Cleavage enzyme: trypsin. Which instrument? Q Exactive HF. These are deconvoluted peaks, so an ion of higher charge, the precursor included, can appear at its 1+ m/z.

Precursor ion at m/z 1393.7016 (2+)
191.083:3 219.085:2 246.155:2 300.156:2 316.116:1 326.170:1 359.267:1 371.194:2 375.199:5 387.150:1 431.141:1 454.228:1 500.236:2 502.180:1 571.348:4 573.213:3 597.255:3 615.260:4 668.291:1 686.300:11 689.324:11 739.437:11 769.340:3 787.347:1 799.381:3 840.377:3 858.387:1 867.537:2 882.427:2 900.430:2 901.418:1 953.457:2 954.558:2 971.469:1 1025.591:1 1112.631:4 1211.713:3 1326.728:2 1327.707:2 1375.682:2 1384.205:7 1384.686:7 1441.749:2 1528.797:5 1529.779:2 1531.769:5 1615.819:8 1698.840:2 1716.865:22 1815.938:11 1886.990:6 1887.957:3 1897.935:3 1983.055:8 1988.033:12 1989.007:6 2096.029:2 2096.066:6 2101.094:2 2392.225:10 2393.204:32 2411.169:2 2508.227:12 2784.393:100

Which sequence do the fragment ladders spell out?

Charge 2+ and m/z 1393.7016 put the neutral mass of the precursor at 2785.389 Da.

From the C-terminus, the y series, with water plus one proton (19.018) as its origin:
y ion 359.267: +340.249 = a gap (residues unknown)
y ion 571.348: +212.081 = perhaps D + P (order unknown)
y ion 739.437: +168.089 = perhaps A + P (order unknown)
y ion 867.537: +128.100 = K
y ion 954.558: +87.021 = S
y ion 1025.591: +71.033 = A
y ion 1112.631: +87.040 = S
y ion 1211.713: +99.082 = V
y ion 1326.728: +115.015 = D
y ion 1441.749: +115.021 = D
y ion 1528.797: +87.048 = S
y ion 1615.819: +87.022 = S
y ion 1716.865: +101.046 = T
y ion 1815.938: +99.073 = V
y ion 1886.990: +71.052 = A
y ion 1988.033: +101.043 = T
Subtracting the last y ion from MH+: 798.36 = a gap (residues unknown)

b ladder, starting at 1.007 for a proton, read from the N-terminus:
b ion 300.156: +299.149 = perhaps L/I + W (order unknown)
b ion 371.194: +71.038 = A
b ion 500.236: +129.042 = E
b ion 615.260: +115.024 = D
b ion 686.300: +71.040 = A
b ion 799.381: +113.081 = L/I
b ion 900.430: +101.049 = T
b ion 971.469: +71.039 = A

These steps get as far as (299.149 Da)AEDALTAVTSSDDVSASK(168.089 Da)(212.081 Da)(340.249 Da), leaving the gaps open. Leu and Ile weigh the same, so both are written L.

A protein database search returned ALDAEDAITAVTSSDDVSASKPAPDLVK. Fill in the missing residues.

299.149 = ALD (calculated 299.148)
168.089 = PA (calculated 168.090)
212.081 = PD (calculated 212.080)
340.249 = LVK (calculated 340.247)
The whole peptide comes to 2785.387 Da, against 2785.389 measured.

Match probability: 99%
Marked peaks: 300.16 [b3+]; 316.12 [internal DAE]; 326.17 [internal PDL]; 359.27 [y3+]; 371.19 [b4+]; 387.15 [internal AEDA]; 431.14 [internal DAED]; 500.24 [b5+]; 571.35 [y5+]; 597.26 [b6-H2O+]; 615.26 [b6+]; 668.29 [b7-H2O+]; 686.30 [b7+]; 739.44 [y7+]; 799.38 [b8+]; 867.54 [y8+]; 882.43 [b9-H2O+]; 900.43 [b9+]; 953.46 [b10-H2O+]; 954.56 [y9+]; 971.47 [b10+]; 1025.59 [y10+]; 1112.63 [y11+]; 1211.71 [y12+]; 1326.73 [y13+]; 1384.69 [p-H2O++]; 1441.75 [y14+]; 1528.80 [y15+]; 1615.82 [y16+]; 1698.84 [y17-H2O+]; 1716.87 [y17+]; 1815.94 [y18+]; 1886.99 [y19+]; 1988.03 [y20+]; 2101.09 [y21+]